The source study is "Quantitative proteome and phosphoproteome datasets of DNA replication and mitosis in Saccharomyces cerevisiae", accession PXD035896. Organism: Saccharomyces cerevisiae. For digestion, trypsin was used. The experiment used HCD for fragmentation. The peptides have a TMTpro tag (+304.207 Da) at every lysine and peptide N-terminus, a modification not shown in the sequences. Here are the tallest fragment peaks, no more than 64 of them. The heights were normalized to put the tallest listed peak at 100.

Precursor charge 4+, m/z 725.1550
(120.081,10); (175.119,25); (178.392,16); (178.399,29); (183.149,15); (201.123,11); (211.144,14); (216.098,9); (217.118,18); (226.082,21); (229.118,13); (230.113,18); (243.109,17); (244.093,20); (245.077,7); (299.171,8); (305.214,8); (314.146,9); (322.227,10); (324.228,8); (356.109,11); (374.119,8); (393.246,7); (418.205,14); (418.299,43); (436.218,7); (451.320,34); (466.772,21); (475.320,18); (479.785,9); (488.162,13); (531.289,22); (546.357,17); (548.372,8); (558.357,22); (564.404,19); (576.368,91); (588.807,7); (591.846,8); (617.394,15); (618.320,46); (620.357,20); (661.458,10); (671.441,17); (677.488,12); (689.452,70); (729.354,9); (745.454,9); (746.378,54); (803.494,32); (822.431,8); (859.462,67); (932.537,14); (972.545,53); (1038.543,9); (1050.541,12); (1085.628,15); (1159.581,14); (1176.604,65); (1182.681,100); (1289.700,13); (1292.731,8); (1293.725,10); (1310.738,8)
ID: IGTINEEDILANQPLLLQSIQDR
Probability correct: 0.99
Alternatives: none found
Mods: only the fixed ones
Chemical formula: C120[13C]7H214N32[15N]2O42
Explained intensity: 77%
From protein: Nucleosome assembly protein (NAP1, P25293)
Residues the ladder does not order: E7-D8, L10-N12, Q21-D22
Labelled peaks: y1 175.119, int(PL-28) 183.149, int(SI) 201.123, int(PL) 211.144, int(QS) 216.098, int(NE-18) 226.082, int(DI) 229.118, int(NQ) 243.109, int(NE) 244.093, int(ED) 245.077, int(LAN) 299.171, whole tag 305.214, int(ANQ) 314.146, int(PLL) 324.228, int(EED-18) 356.109, int(EED) 374.119, y3 418.205, b1 418.299, b2 475.320, int(NEED) 488.162, y4 531.289, a3 548.372, b3-18 558.357, b3 576.368, y10^2 591.846, y5 618.320, a4 661.458, b4-18 671.441, b4 689.452, y6-17 729.354, y6 746.378, b5 803.494, y7 859.462, b6 932.537, y8 972.545, y9 1085.628, b8-17 1159.581, b8 1176.604, y10 1182.681, b9 1289.700, y11-18 1292.731, y11-17 1293.725, y11 1310.738